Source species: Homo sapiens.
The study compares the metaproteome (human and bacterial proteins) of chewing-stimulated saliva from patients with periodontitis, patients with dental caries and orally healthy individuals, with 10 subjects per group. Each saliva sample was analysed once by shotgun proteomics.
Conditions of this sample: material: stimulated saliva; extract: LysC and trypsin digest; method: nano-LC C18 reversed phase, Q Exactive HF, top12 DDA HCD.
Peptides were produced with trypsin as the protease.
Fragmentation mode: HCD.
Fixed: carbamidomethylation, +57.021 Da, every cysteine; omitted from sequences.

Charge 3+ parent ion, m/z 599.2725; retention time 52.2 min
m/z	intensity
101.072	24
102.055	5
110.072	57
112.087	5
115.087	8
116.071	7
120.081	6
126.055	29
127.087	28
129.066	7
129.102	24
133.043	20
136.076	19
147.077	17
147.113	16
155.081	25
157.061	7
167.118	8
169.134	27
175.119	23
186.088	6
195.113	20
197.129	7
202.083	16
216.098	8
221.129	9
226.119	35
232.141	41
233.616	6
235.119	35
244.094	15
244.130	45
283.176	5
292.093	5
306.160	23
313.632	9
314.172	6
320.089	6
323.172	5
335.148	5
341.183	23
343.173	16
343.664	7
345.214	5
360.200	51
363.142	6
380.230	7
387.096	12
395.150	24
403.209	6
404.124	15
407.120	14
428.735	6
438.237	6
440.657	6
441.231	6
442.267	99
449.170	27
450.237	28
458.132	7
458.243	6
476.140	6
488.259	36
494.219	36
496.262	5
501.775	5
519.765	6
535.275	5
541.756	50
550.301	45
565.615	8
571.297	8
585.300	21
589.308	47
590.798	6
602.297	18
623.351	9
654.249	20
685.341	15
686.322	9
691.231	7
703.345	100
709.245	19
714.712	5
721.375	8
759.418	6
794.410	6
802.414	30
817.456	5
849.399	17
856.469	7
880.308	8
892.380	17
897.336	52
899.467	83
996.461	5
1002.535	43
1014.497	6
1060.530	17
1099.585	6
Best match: PHCVCQDPVTCPPTK
Match probability: 99%
Alternatives: none in contention
Modified residues: only the fixed ones
Error: +5.9 ppm
Source protein: SPARC-like protein 1 (SPARCL1, Q14515)
Location: 452-466
Stretches of unproven order: P1-H2, P13-T14
Annotated peaks: 101.072: Q immonium, 110.072: H immonium, 116.071: y2-NH3++, 129.102: y1-H2O, 133.043: C(cam) immonium, 147.113: y1, 235.119: b2, 343.173: y6-H2O++, 343.664: y6-NH3++, 345.214: y3, 395.150: b3, 404.124: int. CQD, 440.657: b7-NH3++, 441.231: y8-H2O++, 442.267: y4, 449.170: b7++, 450.237: y8++, 494.219: b4, 602.297: y5, 654.249: b5, 685.341: y6-H2O, 686.322: y6-NH3, 703.345: y6, 802.414: y7, 880.308: b7-NH3, 897.336: b7, 899.467: y8, 1014.497: y9